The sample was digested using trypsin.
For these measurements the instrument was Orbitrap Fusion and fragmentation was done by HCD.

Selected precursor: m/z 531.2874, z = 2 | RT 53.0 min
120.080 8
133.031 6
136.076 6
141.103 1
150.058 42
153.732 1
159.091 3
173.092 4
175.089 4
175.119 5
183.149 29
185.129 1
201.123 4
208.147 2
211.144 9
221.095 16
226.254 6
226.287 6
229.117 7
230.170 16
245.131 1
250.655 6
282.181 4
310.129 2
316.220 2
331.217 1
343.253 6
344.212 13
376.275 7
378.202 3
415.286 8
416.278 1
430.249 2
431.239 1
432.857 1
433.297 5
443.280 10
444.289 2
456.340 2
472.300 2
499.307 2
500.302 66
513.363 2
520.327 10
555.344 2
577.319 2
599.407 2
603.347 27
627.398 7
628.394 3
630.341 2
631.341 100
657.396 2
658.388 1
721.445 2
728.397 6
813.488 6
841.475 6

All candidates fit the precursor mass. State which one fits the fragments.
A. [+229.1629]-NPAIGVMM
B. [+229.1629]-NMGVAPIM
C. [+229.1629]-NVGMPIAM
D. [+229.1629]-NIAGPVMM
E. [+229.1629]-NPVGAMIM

C - [+229.1629]-NVGMPIAM. Tally of matched b and y ions: 2 for A, 4 for B, 8 for C, 2 for D and 2 for E.

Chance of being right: 99%
Assigned peaks: 631.341: b4; 500.302: b3; 150.058: y1; 183.149: int PI-28; 603.347: a4; 221.095: y2; 230.170: tag ion; 344.212: b1; 443.280: b2; 211.144: int PI; 415.286: a2; 841.475: b6; 813.488: a6; 728.397: b5; 282.181: int PIA; 316.220: a1; 185.129: int IA